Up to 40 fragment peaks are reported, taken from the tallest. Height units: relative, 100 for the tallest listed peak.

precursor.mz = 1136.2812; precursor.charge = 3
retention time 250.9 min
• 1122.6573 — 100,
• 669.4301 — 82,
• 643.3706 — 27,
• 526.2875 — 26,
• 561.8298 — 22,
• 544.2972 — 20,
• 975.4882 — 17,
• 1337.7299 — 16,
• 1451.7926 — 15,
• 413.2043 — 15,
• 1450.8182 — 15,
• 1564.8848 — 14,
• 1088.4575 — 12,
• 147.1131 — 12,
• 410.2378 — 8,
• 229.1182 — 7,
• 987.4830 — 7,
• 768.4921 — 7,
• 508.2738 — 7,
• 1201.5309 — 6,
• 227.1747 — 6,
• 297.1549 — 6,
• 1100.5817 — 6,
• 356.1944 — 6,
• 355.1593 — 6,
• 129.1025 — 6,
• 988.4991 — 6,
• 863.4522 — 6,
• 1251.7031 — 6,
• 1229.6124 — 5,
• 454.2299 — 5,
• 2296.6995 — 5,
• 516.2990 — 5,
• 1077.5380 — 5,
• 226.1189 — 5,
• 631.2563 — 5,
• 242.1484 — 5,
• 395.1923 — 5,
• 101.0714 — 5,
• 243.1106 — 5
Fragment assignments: 147.1131: y1; 669.4301: y6; 768.4921: y7; 1122.6573: y10; 561.8298: y10^2; 1337.7299: y12; 1450.8182: y13; 229.1182: b2; 544.2972: b5; 643.3706: b6; 987.4830: b9; 1100.5817: b10; 1229.6124: b11; 129.1025: y1-18; 413.2043: b4-18; 526.2875: b5-18; 516.2990: a5; 226.1189: internal QP; 227.1747: internal II; 242.1484: internal QI; 243.1106: internal NQ; 297.1549: internal PAQ; 355.1593: internal PQE; 356.1944: internal NQI; 410.2378: internal PAQL; 454.2299: internal PQEV; 101.0714: Q immonium
Plausible peptides:
  DLTTLVSQELEC(cam)VNQIIISQPQEVPAQLLK - 90%
Mods: carbamidomethylation on C12; Monoisotopic mass: 3405.8065 Da; Intensity explained: 80%; Protein match: Microtubule-actin cross-linking factor 1, isoforms 1/2/3/4/5 (MACF1, Q9UPN3); Organism: Homo sapiens; Measured neutral mass: 3405.822 Da; Order taken from the database: D1-L2, T3-L5, S7-E9, C12-I17, S19-Q20, P21-E23, P25-L29

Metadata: organism=Homo sapiens. Sample details: material: cell line; strain: SKOV3IP1. Digestion protease: trypsin. Spectra were acquired by HCD fragmentation.